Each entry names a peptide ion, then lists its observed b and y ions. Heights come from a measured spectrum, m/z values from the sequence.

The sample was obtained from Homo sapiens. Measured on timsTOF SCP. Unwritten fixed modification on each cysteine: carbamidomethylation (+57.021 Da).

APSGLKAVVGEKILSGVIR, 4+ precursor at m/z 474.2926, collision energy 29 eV
443.298|57 = y8(2+)
444.293|49 = y4
531.325|100 = y5
644.409|68 = y6
757.493|49 = y7

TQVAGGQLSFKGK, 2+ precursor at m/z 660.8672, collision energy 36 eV
230.114|100 = b2
329.182|88 = b3
332.229|55 = y3
400.219|62 = b4
457.241|33 = b5
479.298|94 = y4
514.262|33 = b6
566.330|66 = y5
679.414|31 = y6
755.405|47 = b8
864.494|7 = y8
921.515|48 = y9
992.552|88 = y10
1091.621|21 = y11

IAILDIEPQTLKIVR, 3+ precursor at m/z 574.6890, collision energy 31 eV
298.213|7 = b3
411.297|31 = b4
429.282|30 = y7(2+)
477.808|98 = y8(2+)
515.366|45 = y4
526.324|31 = b5
542.330|100 = y9(2+)
598.872|49 = y10(2+)
628.450|24 = y5
656.385|53 = y11(2+)
712.927|55 = y12(2+)
729.498|29 = y6
769.469|36 = y13(2+)
804.988|48 = y14(2+)
857.557|17 = y7
954.609|58 = y8
1083.652|23 = y9
1196.736|23 = y10
1311.763|14 = y11

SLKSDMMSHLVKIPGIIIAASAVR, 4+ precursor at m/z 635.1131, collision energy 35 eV
274.187|14 = y2
329.218|16 = b3
345.224|9 = y3
416.250|14 = b4
432.257|21 = y4
503.294|51 = y5
509.228|13 = b9(2+)
531.277|23 = b5
565.770|8 = b10(2+)
574.331|100 = y6
615.305|16 = b11(2+)
662.318|17 = b6
679.352|12 = b12(2+)
687.415|31 = y7
735.894|31 = b13(2+)
793.358|11 = b7
800.499|13 = y8
812.931|11 = b15(2+)
869.473|7 = b16(2+)
913.583|2 = y9
970.604|14 = y10
1017.449|11 = b9
1067.657|17 = y11
1229.602|6 = b11

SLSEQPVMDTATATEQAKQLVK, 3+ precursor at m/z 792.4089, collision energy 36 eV
288.155|53 = b3
359.265|73 = y3
417.198|100 = b4
487.324|18 = y4
545.257|76 = b5
642.309|35 = b6
686.456|59 = y6
741.378|19 = b7
814.515|50 = y7
817.925|46 = y15(2+)
867.459|20 = y16(2+)
915.985|19 = y17(2+)
943.557|53 = y8
980.014|56 = y18(2+)
1044.536|40 = y19(2+)
1088.052|63 = y20(2+)

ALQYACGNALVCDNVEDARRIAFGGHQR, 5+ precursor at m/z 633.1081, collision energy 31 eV
303.178|48 = y2
313.187|100 = b3
351.178|11 = y6(2+)
476.250|46 = b4
521.289|37 = y9(2+)
547.287|29 = b5
554.279|38 = y5
634.858|59 = y11(2+)
692.371|20 = y12(2+)
701.348|50 = y6
707.318|61 = b6
756.893|42 = y13(2+)
806.427|37 = y14(2+)
878.383|41 = b8
885.469|21 = y8
949.420|7 = b9
1000.977|62 = y17(2+)

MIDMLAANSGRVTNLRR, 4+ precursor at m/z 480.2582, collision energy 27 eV
245.132|29 = b2
360.159|62 = b3
529.812|27 = y9(2+)
586.834|34 = y10(2+)
622.353|57 = y11(2+)
657.871|100 = y12(2+)
659.395|50 = y5
714.413|30 = y13(2+)
779.933|22 = y14(2+)
837.447|30 = y15(2+)

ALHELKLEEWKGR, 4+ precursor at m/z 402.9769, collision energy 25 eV
232.140|25 = y2
322.187|20 = b3
360.235|26 = y3
402.704|22 = y6(2+)
451.230|31 = b4
523.293|24 = y8(2+)
546.315|100 = y4
564.314|29 = b5
675.357|31 = y5
689.380|26 = b11(2+)
804.400|12 = y6
917.484|8 = y7

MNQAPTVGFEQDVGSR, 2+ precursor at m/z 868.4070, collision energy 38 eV
246.091|57 = b2
319.172|100 = y3
374.149|66 = b3
418.241|46 = y4
445.186|62 = b4
533.268|40 = y5
542.239|90 = b5
643.287|11 = b6
661.326|90 = y6
742.355|43 = b7
790.369|37 = y7
937.437|61 = y8
994.459|41 = y9
1093.527|42 = y10
1291.628|15 = y12